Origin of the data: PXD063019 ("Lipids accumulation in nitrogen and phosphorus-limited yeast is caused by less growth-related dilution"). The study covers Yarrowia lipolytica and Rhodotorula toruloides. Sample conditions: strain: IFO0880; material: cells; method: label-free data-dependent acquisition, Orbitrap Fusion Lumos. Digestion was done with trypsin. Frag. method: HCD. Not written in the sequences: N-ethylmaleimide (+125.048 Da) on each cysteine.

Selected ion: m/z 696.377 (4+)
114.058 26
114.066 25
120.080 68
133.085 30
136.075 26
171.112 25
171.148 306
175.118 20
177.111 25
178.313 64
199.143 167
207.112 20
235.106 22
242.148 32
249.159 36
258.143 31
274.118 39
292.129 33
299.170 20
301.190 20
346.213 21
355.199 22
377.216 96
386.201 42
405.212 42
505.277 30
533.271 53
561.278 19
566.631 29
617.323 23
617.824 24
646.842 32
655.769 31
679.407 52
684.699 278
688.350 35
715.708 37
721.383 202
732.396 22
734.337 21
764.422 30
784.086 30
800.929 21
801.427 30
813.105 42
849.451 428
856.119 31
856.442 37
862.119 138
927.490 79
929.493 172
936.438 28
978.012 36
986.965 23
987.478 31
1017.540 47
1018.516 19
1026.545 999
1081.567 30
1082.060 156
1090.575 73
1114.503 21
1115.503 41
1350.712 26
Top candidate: VVFSGIQPTGVPHIGNHLGALAQWQR
P(correct): 0.99
Chemical formula: C127H196N38O33 | Monoisotopic mass: 2781.4827 Da | Bonds covered: 16 of 25 | Measured neutral mass: 2781.479 Da | Order taken from the database: G5-I6, G10-V11, G15-L18, G19-A20, Q23-Q25
Assignments: 1026.545: y19++, 849.451: y15++, 171.148: a2, 684.699: y19+++, 929.493: b9, 199.143: b2, 1082.060: y20-NH3++, 862.119: y24+++, 927.490: b18++, 1090.575: y20++, 120.080: imm. F, 1017.540: y19-H2O++, 386.201: internal SGIQ, 405.212: internal FSGI, 813.105: y23+++, 274.118: internal FSG-H2O, 978.012: y18++, 688.350: y5, 292.129: internal FSG, 646.842: y24++++, 242.148: internal IQ, 258.143: internal SGI, 1081.567: y20-H2O++, 784.086: y22+++, 801.427: y6, 566.631: y15+++, 1350.712: y12, 171.112: internal GI, 617.323: y4, 355.199: internal PTGV, 235.106: internal FS, 732.396: y13++, 800.929: y14++, 346.213: b3, 299.170: internal GIQ, 207.112: internal FS-CO, 175.118: y1